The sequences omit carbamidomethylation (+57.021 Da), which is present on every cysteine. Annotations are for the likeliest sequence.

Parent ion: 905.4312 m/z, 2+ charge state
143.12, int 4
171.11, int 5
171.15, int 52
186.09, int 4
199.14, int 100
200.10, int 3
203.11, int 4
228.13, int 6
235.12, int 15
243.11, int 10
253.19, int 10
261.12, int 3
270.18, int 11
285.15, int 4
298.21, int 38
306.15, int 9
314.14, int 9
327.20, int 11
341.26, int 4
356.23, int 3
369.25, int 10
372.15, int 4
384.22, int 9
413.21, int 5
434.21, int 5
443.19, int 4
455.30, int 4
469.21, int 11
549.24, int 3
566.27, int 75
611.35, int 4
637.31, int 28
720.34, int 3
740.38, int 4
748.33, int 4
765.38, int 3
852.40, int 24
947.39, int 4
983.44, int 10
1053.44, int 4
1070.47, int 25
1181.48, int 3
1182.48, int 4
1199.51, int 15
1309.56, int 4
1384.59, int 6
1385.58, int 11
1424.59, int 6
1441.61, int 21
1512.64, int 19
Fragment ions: 261.12 = y2 +QN | 469.21 = y4 +HA | 566.27 = y5 +P | 637.31 = y6 +A | 852.40 = y8 +SQ | 983.44 = y9 +M | 1070.47 = y10 +S | 1199.51 = y11 +E | 1384.59 = y13 +GQ | 1441.61 = y14 +G | 1512.64 = y15 +A | 199.14 = b2 +VV | 298.21 = b3 +V | 369.25 = b4 +A | 611.35 = b7 +GGQ | 243.11 = y2-18 | 314.14 = y3-18 | 549.24 = y5-17 | 748.33 = y7-17 | 1053.44 = y10-17 | 1182.48 = y11-17 | 1309.56 = y12-18 | 1424.59 = y14-17 | 171.15 = a2 | 341.26 = a4 | 143.12 = internal-VA-28 | 171.11 = internal-VA | 186.09 = internal-GQ | 200.10 = internal-QA | 228.13 = internal-VAG | 235.12 = internal-PH | 270.18 = internal-VVA | 285.15 = internal-VAGG | 306.15 = internal-APH | 327.20 = internal-VVAG | 372.15 = internal-GGQE | 434.21 = internal-QAPH
Possible identities:
#1 VVVAGGQESMSQAPHAQN (0.99)
Mods: none
Chemical formula: C74H120N24O27S
Monoisotopic mass: 1808.8475 Da
Mass error: +0.2 ppm
Share of listed intensity explained: 90%
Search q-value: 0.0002
Species: Caulobacter vibrioides
Peptide ends: one end was not made by the enzyme

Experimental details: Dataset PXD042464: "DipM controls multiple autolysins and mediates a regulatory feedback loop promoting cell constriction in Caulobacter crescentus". Taxonomy: Caulobacter vibrioides. Sample details: strain: NA1000 derivative; material: cells; extract: anti-FLAG co-immunoprecipitation after formaldehyde crosslinking. The protease here was trypsin. Spectra from Q Exactive Plus, fragmentation method HCD.